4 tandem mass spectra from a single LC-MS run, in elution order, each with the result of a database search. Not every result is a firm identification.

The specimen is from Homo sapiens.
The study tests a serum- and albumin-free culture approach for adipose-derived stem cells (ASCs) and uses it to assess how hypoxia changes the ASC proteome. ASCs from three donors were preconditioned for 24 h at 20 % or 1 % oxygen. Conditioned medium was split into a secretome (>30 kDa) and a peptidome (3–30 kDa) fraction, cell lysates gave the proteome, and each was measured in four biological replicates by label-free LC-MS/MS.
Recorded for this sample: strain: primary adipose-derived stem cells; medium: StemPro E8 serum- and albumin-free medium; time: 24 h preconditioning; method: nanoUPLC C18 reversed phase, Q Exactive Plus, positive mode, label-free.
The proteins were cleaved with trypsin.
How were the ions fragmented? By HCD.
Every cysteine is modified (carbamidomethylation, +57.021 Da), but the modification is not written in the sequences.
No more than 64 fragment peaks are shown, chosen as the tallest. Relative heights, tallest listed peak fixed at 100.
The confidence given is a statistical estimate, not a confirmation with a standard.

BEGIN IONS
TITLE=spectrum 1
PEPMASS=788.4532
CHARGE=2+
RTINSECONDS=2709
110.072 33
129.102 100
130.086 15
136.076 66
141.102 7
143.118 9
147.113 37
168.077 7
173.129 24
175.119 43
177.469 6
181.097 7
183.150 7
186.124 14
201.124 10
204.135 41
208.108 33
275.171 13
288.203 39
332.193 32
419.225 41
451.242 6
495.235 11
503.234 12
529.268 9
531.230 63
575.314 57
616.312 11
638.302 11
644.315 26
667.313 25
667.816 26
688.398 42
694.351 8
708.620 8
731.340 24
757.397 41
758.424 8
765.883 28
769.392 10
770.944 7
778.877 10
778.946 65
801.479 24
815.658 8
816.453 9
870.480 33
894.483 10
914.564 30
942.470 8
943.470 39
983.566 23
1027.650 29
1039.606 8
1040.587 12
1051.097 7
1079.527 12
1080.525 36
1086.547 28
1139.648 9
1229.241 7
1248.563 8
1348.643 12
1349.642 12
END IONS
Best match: QPQGHLLLIGVSGAGK via the M+1 peak
Match confidence: fairly high
Identified fragments:
147.113: y1
204.135: y2
275.171: y3
332.193: y4
419.225: y5
575.314: y7
688.398: y8
801.479: y9
914.564: y10
1027.650: y11
129.102: y1-H2O
130.086: y1-NH3
186.124: y2-H2O
208.108: b2-H2O
531.230: b5-NH3
644.315: b6-NH3
757.397: b7-NH3
870.480: b8-NH3
983.566: b9-NH3
1039.606: b10-H2O
1040.587: b10-NH3
1139.648: b11-NH3
778.946: precursor-H2O(2+)
110.072: imm H

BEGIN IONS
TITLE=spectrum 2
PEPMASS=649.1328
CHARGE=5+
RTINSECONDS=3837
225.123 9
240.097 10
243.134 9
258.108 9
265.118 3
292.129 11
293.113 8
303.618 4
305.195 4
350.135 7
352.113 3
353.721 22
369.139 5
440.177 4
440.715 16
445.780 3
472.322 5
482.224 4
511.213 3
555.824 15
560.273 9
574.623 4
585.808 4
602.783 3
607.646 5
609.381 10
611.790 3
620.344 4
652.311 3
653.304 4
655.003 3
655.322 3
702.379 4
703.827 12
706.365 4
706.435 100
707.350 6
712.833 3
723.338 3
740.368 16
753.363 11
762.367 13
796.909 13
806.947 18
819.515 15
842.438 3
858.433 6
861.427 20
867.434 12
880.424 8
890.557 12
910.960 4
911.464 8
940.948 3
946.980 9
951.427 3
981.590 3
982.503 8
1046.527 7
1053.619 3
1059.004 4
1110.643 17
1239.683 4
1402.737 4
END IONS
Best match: HRTQKEIKQEAAVELSQLRDPQHDLDR via the M+1 peak
Match confidence: low
Could also be: HRTQKEIKQ[+0.9840]EAAVELSQLRDPQHDLDR - very low; HRTQ[+0.9840]KEIKQEAAVELSQLRDPQHDLDR - very low
Identified fragments, assuming the first:
655.322: y5
880.424: y7
440.715: y7(2+)
740.368: y12(2+)
796.909: y13(2+)
861.427: y14(2+)
574.623: y14(3+)
910.960: y15(2+)
607.646: y15(3+)
655.003: y17(3+)
1046.527: y18(2+)
1402.737: b12-H2O
702.379: b12-NH3(2+)
911.464: y15(2+) 13C

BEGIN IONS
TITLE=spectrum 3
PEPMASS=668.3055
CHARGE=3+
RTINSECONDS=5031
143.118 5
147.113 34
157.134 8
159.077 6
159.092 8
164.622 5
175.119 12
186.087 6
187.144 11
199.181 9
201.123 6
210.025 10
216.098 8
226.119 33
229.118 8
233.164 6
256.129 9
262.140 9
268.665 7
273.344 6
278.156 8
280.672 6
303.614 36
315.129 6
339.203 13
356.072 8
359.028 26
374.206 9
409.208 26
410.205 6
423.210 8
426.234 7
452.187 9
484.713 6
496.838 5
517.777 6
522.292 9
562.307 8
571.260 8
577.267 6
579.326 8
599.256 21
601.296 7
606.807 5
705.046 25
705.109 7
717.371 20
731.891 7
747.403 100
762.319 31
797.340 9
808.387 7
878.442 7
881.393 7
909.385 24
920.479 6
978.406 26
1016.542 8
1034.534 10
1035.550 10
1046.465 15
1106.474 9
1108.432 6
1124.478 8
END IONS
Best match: DQAHFYFSQMPQIFDK via the M+1 peak
Match confidence: medium
Could also be: DQAHFYFSQ[+0.9840]MPQIFDK - very low
Identified fragments, assuming the first:
147.113: y1
262.140: y2
409.208: y3
522.292: y4
747.403: y6
374.206: y6(2+)
878.442: y7
315.129: b3
452.187: b4
599.256: b5
762.319: b6
909.385: b7
1124.478: b9
978.406: b8-H2O
1106.474: b9-H2O
216.098: a2
571.260: a5
881.393: a7
226.119: PQ internal
339.203: PQI internal
601.296: PQIFD internal

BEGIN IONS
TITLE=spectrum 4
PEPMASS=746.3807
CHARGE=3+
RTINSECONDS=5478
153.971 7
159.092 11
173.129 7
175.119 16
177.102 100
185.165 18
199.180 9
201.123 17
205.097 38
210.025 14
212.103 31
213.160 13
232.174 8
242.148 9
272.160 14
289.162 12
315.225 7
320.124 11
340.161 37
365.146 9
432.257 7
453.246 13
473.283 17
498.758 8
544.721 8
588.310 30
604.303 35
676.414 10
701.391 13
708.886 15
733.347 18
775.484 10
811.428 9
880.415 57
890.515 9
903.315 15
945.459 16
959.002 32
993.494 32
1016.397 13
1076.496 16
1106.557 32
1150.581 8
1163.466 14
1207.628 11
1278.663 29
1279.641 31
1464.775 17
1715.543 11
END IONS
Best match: GFDPNQLSVATLLFEGDREK via the M+1 peak
Match confidence: fairly high
Identified fragments:
432.257: y3
604.303: y5
733.347: y6
880.415: y7
993.494: y8
1207.628: y10
1278.663: y11
1464.775: y13
959.002: y17(2+)
205.097: b2
320.124: b3
177.102: a2
173.129: LS-CO internal
201.123: LS internal
212.103: PN internal
242.148: QL internal
272.160: VAT internal
340.161: PNQ internal
453.246: PNQL internal